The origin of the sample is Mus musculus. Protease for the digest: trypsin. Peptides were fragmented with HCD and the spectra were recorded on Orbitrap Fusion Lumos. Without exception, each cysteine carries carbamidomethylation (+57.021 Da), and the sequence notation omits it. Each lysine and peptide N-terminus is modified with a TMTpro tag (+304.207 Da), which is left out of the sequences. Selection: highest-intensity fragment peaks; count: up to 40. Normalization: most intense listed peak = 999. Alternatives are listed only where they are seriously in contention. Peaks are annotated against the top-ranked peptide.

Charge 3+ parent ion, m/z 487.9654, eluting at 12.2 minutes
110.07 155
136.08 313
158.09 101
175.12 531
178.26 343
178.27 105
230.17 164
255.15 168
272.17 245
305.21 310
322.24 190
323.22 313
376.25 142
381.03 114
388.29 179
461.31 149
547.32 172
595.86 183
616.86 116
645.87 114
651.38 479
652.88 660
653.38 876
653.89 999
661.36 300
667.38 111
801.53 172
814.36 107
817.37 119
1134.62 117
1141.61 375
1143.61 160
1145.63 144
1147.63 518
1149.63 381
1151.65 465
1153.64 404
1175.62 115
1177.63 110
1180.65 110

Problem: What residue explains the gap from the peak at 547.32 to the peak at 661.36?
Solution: The gap comes to 114.04. The residue that fits is asparagine (N), residue mass 114.04.

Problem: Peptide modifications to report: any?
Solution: Nope.

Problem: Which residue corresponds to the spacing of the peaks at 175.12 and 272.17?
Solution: The difference is 97.05, which corresponds to proline (P), residue mass 97.05.

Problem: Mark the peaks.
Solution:
158.09: y1-NH3
175.12: y1
255.15: y2-NH3
272.17: y2
305.21: cleaved tag
376.25: b1
547.32: b3
595.86: b6++
661.36: b4
801.53: y4

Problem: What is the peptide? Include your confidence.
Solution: ANGNPKPR (confidence 99%)